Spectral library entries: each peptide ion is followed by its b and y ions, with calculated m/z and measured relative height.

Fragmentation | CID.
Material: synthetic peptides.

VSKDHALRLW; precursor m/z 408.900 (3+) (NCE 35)
187.11 [5] "b2";
205.10 [8] "y1";
215.62 [1] "b4(2+)";
284.15 [9] "b5(2+)";
315.20 [3] "b3";
318.18 [2] "y2";
319.67 [6] "b6(2+)";
329.71 [8] "y5(2+)";
376.21 [8] "b7(2+)";
398.23 [10] "y6(2+)";
430.23 [2] "b4";
454.26 [2] "b8(2+)";
455.75 [6] "y7(2+)";
474.28 [12] "y3";
510.80 [10] "b9(2+)";
519.80 [28] "y8(2+)";
563.31 [100] "y9(2+)";
567.29 [5] "b5";
587.37 [17] "y4";
658.40 [11] "y5";
795.46 [2] "y6";
910.49 [1] "y7"

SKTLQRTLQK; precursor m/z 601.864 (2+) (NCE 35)
216.13 [24] "b2";
275.17 [12] "y2";
317.18 [4] "b3";
357.72 [6] "b6(2+)";
387.24 [3] "y6(2+)";
388.26 [7] "y3";
408.24 [3] "b7(2+)";
430.27 [17] "b4";
443.78 [4] "y7(2+)";
464.78 [14] "b8(2+)";
489.30 [18] "y4";
494.30 [44] "y8(2+)";
528.81 [100] "b9(2+)";
558.32 [24] "b5";
645.40 [21] "y5";
714.43 [15] "b6";
773.46 [22] "y6";
815.47 [8] "b7";
886.55 [24] "y7";
928.56 [42] "b8";
987.59 [40] "y8";
1056.62 [46] "b9"

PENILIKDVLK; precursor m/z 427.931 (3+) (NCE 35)
130.60 [18] "y2(2+)";
147.11 [34] "y1";
227.10 [29] "b2";
260.20 [11] "y2";
301.70 [16] "y5(2+)";
341.15 [47] "b3";
358.24 [21] "y6(2+)";
359.27 [66] "y3";
404.75 [16] "b7(2+)";
414.78 [18] "y7(2+)";
454.23 [84] "b4";
462.26 [97] "b8(2+)";
471.32 [13] "y8(2+)";
474.29 [45] "y4";
511.80 [21] "b9(2+)";
528.34 [63] "y9(2+)";
567.31 [66] "b5";
568.34 [50] "b10(2+)";
592.87 [100] "y10(2+)";
602.39 [66] "y5";
680.40 [55] "b6";
715.47 [45] "y6";
808.49 [5] "b7";
828.56 [11] "y7";
923.52 [3] "b8";
1022.59 [8] "b9"

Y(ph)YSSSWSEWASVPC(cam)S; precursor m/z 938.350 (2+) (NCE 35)
266.08 [1] "y2";
363.13 [86] "y3";
462.20 [4] "y4";
494.13 [2] "b3";
549.23 [8] "y5";
581.16 [4] "b4";
620.27 [8] "y6";
806.35 [19] "y7";
854.28 [8] "b6";
1022.42 [14] "y9";
1070.35 [12] "b8";
1256.43 [10] "b9";
1295.54 [1] "y11";
1327.47 [16] "b10";
1382.57 [1] "y12";
1414.50 [6] "b11";
1469.60 [1] "y13";
1513.57 [100] "b12"

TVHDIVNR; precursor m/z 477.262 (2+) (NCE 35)
201.12 [1] "b2";
289.16 [1] "y2";
338.18 [6] "b3";
377.20 [100] "y6(2+)";
388.23 [4] "y3";
426.74 [3] "y7(2+)";
453.21 [3] "b4";
501.31 [6] "y4";
566.29 [2] "b5";
616.34 [14] "y5";
753.40 [10] "y6"

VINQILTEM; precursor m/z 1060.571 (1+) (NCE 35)
455.26 [6] "b4";
568.35 [31] "b5";
606.32 [3] "y5";
681.43 [25] "b6";
734.38 [2] "y6";
782.48 [20] "b7";
848.42 [5] "y7";
911.52 [100] "b8"